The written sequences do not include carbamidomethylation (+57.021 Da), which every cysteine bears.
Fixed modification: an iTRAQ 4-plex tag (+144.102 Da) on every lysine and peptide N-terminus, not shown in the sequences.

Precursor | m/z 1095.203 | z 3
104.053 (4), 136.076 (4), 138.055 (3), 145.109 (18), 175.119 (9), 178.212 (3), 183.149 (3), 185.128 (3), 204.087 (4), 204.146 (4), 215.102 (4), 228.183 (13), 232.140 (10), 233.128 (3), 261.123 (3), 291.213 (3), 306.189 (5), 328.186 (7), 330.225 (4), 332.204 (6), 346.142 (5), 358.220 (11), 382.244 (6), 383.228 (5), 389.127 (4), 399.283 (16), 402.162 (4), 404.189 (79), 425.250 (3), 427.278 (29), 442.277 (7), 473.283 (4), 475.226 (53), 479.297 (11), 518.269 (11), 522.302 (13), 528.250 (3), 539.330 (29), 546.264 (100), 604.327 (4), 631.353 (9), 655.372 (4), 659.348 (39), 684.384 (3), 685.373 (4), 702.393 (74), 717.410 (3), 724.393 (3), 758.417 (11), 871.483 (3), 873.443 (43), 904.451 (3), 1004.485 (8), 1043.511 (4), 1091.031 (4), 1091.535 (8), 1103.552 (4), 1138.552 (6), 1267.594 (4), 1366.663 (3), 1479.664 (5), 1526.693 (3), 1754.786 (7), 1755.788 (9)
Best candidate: SGDAAIVDMVPGKPMCVESFSDYPPLGR, 0.99
Mods: only the fixed ones; Formula: C138[13C]6H227N35[15N]2O44S3; Theoretical neutral mass: 3282.5967 Da; Share of listed intensity explained: 84%; Backbone bonds with an ion: 19 of 27; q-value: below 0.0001; Source protein: Elongation factor 1-alpha 1 (Eef1a1, P10126); Position in protein: 396-423; Protein's organism: Mus musculus
Annotated peaks: 104.053 is M immonium; 136.076 is Y immonium; 145.109 is tag ion; 175.119 is y(1); 185.128 is internal AI; 204.146 is a(1); 215.102 is internal VD; 232.140 is b(1); 233.128 is internal YP-CO; 261.123 is internal YP; 328.186 is internal IVD; 330.225 is internal GK; 346.142 is internal VDM; 404.189 is b(3); 425.250 is y(4)-NH3; 427.278 is internal PGK; 442.277 is y(4); 475.226 is b(4); 518.269 is a(5); 522.302 is y(5)-NH3; 528.250 is b(5)-H2O; 539.330 is y(5); 546.264 is b(5); 631.353 is a(6); 655.372 is internal PGKPM; 659.348 is b(6); 685.373 is y(6)-NH3; 702.393 is y(6); 758.417 is b(7); 873.443 is b(8); 904.451 is y(8); 1004.485 is b(9); 1091.031 is y(18)++; 1091.535 is y(18)++ M+1; 1103.552 is b(10); 1138.552 is y(10); 1267.594 is y(11); 1366.663 is y(12); 1526.693 is y(13); 1754.786 is y(15); 1755.788 is y(15) M+1

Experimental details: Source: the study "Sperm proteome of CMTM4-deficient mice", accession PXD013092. The sample was obtained from Mus musculus. Sample conditions: material: sperm; itraq mix: Cmtm4 knockout and wild type. For digestion, trypsin was used. MS instrument: Q Exactive.